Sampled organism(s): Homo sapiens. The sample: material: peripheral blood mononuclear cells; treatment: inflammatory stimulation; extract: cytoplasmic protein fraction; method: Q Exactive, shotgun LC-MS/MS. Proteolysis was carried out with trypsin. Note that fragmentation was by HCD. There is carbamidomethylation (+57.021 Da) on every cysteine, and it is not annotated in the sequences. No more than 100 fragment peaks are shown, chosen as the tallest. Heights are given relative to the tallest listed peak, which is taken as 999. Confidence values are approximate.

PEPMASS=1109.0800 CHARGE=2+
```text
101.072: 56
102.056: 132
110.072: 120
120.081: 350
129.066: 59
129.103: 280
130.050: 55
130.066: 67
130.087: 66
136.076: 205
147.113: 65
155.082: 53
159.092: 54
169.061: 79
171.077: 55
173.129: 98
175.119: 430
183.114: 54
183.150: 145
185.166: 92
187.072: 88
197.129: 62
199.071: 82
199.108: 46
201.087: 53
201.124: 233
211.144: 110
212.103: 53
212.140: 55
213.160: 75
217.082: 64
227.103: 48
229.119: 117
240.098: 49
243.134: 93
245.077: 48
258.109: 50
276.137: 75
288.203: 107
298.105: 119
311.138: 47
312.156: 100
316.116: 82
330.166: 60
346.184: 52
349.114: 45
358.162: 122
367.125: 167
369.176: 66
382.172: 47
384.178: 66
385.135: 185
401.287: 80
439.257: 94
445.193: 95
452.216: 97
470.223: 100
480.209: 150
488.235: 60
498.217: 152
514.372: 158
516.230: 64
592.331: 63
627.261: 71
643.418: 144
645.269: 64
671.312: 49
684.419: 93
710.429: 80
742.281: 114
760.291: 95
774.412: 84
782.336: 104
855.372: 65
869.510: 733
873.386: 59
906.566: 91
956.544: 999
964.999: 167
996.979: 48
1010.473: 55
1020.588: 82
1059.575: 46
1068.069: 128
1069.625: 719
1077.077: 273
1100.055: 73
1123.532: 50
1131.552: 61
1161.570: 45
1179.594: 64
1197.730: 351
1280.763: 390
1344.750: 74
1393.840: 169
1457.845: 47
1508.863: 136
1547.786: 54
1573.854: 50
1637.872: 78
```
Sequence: EGESLEDLM(+15.99)KLSPEELLLR (very likely, 90%)
PTMs: oxidation on M9
Elemental formula: C95H161N23O35S
Theoretical neutral mass: 2216.1246 Da
From protein: Plastin-2 (LCP1, P13796)
Species: Homo sapiens
Annotated peaks:
* 956.544 = y8
* 869.510 = y7
* 1069.625 = y9
* 175.119 = y1
* 1280.763 = y11-CH4SO
* 1197.730 = y10
* 1077.077 = precursor-CH4SO++
* 201.124 = int. SL
* 385.135 = b4-H2O
* 1393.840 = y12-CH4SO
* 514.372 = y4
* 498.217 = b5-H2O
* 643.418 = y5
* 1508.863 = y13-CH4SO
* 102.056 = a1
* 358.162 = int. LED
* 298.105 = b3-H2O
* 229.119 = int. DL
* 742.281 = b7-H2O
* 288.203 = y2
* 312.156 = int. ESL-H2O
* 173.129 = int. SL-CO
* 445.193 = int. SLED
* 243.134 = int. LE
* 187.072 = b2
* 199.071 = int. ES-H2O
* 316.116 = b3
* 401.287 = y3
* 169.061 = b2-H2O
* 276.137 = int. M(+15.99)K
* 1344.750 = y11
* 1100.055 = precursor-H2O++
* 627.261 = b6-H2O
* 855.372 = b8-H2O
* 645.269 = b6
* 217.082 = int. ES
* 516.230 = b5
* 330.166 = int. ESL
* 488.235 = a5
* 873.386 = b8
* 183.114 = int. SL-H2O
* 245.077 = int. ED
* 227.103 = int. PE
* 1457.845 = y12
* 199.108 = int. PE-CO